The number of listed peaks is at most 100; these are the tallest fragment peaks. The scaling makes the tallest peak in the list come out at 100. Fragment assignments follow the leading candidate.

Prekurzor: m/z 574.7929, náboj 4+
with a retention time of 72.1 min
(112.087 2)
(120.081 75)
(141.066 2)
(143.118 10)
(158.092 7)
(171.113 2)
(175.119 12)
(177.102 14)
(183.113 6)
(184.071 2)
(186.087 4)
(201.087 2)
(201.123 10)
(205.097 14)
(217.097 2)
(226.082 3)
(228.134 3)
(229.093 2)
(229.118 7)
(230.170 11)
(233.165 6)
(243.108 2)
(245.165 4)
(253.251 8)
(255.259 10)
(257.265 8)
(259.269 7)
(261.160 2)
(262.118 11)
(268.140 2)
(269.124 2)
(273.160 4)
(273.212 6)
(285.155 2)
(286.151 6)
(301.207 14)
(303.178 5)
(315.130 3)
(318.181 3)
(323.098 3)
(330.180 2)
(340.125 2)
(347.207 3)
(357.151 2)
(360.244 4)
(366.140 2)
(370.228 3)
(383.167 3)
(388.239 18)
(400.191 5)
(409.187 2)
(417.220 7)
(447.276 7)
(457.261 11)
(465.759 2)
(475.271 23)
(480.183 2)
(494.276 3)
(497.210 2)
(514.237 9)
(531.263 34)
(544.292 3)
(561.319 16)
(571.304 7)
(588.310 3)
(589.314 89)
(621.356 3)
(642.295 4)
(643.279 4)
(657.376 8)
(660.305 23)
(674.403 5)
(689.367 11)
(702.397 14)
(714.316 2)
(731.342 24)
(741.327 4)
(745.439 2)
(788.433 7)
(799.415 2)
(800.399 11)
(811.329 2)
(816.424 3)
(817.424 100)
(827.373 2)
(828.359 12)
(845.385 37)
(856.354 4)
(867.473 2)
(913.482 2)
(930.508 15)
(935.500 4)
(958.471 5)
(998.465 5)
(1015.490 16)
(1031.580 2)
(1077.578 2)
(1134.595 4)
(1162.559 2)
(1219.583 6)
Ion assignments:
mz,ion
175.12,y(1) +R
303.18,y(2) +Q
417.22,y(3) +N
531.26,y(4) +N
660.31,y(5) +E
731.34,y(6) +A
845.39,y(7) +N
958.47,y(8) +I
1015.49,y(9) +G
1162.56,y(10) +F
1219.58,y(11) +G
301.21,b(1) +[TMT6plex]-A
388.24,b(2) +S
475.27,b(3) +S
589.31,b(4) +N
702.40,b(5) +L
817.42,b(6) +D
930.51,b(7) +L
1077.58,b(8) +F
1134.60,b(9) +G
158.09,y(1)-NH3
286.15,y(2)-NH3
400.19,y(3)-NH3
514.24,y(4)-NH3
642.30,y(5)-H2O
643.28,y(5)-NH3
714.32,y(6)-NH3
827.37,y(7)-H2O
828.36,y(7)-NH3
370.23,b(2)-H2O
457.26,b(3)-H2O
571.30,b(4)-H2O
799.42,b(6)-H2O
800.40,b(6)-NH3
913.48,b(7)-NH3
273.21,a(1)
360.24,a(2)
447.28,a(3)
561.32,a(4)
674.40,a(5)
143.12,GI-CO internal
171.11,GI internal
177.10,FG-CO internal
186.09,NA internal
201.09,AE internal
201.12,LD-CO internal
205.10,FG internal
228.13,NL internal
229.09,NN internal
229.12,LD internal
233.17,LF-CO internal
243.11,NQ internal
261.16,LF internal
262.12,GFG internal
285.16,GIN internal
315.13,NAE internal
318.18,LFG internal
357.15,NNQ internal
409.19,FGFG internal
112.09,R-NH3 immonium
120.08,F immonium
230.17,whole tag
Candidate peptides:
* [TMT6plex]-ASSNLDLFGFGINAENNQR | firm
Modified residues: a TMT 6/10/11-plex tag on the N-terminus
Theoretical neutral mass: 2295.1447 Da
Cleavages seen: 18 of 18
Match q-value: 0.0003
Protein match: Cupin type-1 domain-containing protein (KIW84_056125, A0A9D5AGJ1)
Taxon: Pisum sativum

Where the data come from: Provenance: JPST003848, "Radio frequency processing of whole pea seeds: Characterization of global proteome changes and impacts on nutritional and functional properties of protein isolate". The specimen is from Lathyrus oleraceus subsp. oleraceus. Conditions of this sample: material: seed protein isolate. Proteolytic enzyme: trypsin. Measured on Q Exactive.